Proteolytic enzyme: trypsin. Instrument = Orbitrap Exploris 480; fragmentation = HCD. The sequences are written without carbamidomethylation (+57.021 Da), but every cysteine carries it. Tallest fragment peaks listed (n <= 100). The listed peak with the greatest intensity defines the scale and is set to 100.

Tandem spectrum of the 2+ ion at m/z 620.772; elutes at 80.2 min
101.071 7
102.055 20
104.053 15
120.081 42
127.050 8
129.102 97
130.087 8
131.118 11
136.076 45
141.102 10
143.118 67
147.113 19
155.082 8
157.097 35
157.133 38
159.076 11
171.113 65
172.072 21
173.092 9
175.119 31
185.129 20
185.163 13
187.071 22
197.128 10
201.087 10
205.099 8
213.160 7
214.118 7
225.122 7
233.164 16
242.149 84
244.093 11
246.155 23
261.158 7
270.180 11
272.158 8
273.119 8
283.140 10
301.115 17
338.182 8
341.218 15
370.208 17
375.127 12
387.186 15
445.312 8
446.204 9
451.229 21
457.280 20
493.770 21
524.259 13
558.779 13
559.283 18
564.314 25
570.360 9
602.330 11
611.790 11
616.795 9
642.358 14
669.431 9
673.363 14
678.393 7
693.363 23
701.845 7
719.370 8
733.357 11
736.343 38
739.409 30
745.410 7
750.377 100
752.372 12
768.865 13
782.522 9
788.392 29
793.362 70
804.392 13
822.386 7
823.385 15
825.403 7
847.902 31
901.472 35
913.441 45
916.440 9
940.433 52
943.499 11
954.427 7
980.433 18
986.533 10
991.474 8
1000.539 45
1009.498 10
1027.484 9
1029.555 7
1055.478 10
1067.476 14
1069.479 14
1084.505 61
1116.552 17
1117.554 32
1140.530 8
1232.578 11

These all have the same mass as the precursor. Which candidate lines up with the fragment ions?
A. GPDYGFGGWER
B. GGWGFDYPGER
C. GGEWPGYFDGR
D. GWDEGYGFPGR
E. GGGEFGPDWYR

E
Match counts for b and y ions: 2 for A, 2 for B, 2 for C, 1 for D and 9 for E.

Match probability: 99%
Peaks accounted for: 102.055 imm. E, 120.081 imm. F, 136.076 imm. Y, 172.072 b3, 175.119 y1, 273.119 a4, 301.115 b4, 338.182 y2, 524.259 y3, 736.343 y5, 793.362 y6, 940.433 y7, 1069.479 y8
Probable co-eluting peptide: GVGNYGEIFER/2 at m/z 620.80, with 157.097 b2, 214.118 b3, 451.229 y3, 564.314 y4, 750.377 y6, 913.441 y7, 1027.484 y8, 1084.505 y9